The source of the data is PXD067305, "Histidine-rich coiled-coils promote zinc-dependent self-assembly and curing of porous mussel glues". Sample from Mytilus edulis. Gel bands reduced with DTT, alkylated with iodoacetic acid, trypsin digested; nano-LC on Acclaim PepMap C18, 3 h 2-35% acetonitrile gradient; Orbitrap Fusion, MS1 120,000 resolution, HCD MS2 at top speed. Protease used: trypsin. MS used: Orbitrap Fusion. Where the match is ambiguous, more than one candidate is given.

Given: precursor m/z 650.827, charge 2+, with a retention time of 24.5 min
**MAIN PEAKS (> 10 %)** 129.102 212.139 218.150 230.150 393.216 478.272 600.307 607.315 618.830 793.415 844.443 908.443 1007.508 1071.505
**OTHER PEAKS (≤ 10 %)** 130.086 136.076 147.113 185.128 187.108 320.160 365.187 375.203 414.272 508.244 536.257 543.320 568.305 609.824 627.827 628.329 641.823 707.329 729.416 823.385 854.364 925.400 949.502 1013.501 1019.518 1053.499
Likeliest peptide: TKYDK(cm)ELM(ox)AK (fair)
Peak assignments: 129.10: y1-H2O, 130.09: y1-NH3, 136.08: Imm-Y, 147.11: y1, 212.14: b2-H2O, 218.15: y2, 230.15: b2, 365.19: y3, 375.20: b3-H2O, 393.22: b3, 414.27: y4-CH4SO, 478.27: y4, 508.24: b4, 536.26: y8 2+, 543.32: y5-CH4SO, 568.31: y9-CH4SO 2+, 600.31: y9 2+, 607.32: y5, 618.83: p-CH4SO 2+, 641.82: p-H2O 2+, 729.42: y6-CH4SO, 793.42: y6, 823.39: b6, 844.44: y7-CH4SO, 908.44: y7, 1007.51: y8-CH4SO, 1053.50: y8-H2O, 1071.51: y8